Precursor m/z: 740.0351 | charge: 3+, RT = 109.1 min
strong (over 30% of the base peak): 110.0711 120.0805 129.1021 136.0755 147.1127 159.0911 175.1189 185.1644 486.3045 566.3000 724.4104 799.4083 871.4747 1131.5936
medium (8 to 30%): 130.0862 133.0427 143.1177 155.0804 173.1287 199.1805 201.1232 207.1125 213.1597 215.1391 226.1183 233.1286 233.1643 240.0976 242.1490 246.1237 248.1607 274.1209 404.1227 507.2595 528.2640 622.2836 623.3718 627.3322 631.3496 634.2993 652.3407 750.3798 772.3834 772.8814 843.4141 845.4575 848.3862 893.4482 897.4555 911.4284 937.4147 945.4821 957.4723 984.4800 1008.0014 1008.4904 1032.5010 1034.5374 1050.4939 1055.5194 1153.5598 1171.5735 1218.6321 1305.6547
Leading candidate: LFGDKTC[Carbamidomethyl]DLLASFKDSC[Carbamidomethyl]LK
Confidence: confident
Modifications: carbamidomethylation on C7 and carbamidomethylation on C17
Monoisotopic mass: 2217.0810 Da
Matched intensity: 30%
Order not fixed by the main ion series: L1-D4, K5-D8, S16-L18
Interpreted peaks:
y1	147.11
y4	507.26
y5	622.28
y6	750.38
y7	897.46
y8	984.48
y9	1055.52
y9++	528.26
y15++	893.45
b8	937.41
b9	1050.49
y1-H2O	129.10
y1-NH3	130.09
a2	233.16
imm. F	120.08
imm. C(cam)	133.04

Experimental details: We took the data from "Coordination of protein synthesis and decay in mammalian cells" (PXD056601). The sample was sourced from Mus musculus. Protein cleavage by trypsin. Acquisition: HCD on Orbitrap Exploris 480.